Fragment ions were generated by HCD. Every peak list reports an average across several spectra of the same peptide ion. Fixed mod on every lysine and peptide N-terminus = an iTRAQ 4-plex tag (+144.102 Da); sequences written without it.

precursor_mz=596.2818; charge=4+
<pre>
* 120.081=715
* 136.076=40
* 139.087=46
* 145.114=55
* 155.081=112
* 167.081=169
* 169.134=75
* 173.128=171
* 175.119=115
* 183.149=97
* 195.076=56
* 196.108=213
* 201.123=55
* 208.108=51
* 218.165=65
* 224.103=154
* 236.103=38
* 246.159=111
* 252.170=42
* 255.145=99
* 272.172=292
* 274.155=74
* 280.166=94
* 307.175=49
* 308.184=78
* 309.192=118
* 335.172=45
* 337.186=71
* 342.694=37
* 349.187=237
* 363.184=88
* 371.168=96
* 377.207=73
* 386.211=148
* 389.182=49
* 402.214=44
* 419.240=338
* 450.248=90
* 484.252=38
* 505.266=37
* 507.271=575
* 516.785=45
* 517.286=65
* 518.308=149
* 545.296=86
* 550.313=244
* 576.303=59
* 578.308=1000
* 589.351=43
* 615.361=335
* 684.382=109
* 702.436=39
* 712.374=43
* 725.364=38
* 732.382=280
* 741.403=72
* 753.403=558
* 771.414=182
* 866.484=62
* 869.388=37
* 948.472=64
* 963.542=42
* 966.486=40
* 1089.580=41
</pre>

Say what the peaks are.
175.12 y_1 +R, 272.17 y_2 +P, 419.24 y_3 +F, 518.31 y_4 +V, 615.36 y_5 +P, 308.18 y_5^2+, 869.39 y_7 +SS(+79.97), 246.16 b_1 +T, 450.25 b_3 +FG, 507.27 b_4 +G, 578.31 b_5 +A, 732.38 b_7 +PG, 966.49 b_9 +FS, 255.15 y_2-17, 402.21 y_3-17, 684.38 y_6-98, 342.69 y_6-98^2+, 771.41 y_7-98, 386.21 y_7-98^2+, 948.47 b_9-18, 218.17 a_1, 550.31 a_5, 155.08 int(PG), 173.13 int(SL-28), 201.12 int(SL), 389.18 int(PGFS), 120.08 Imm-F

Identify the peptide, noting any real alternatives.
TFGGAPGFSLGS(+79.97)PLSS(+79.97)PVFPR
P(correct): 95%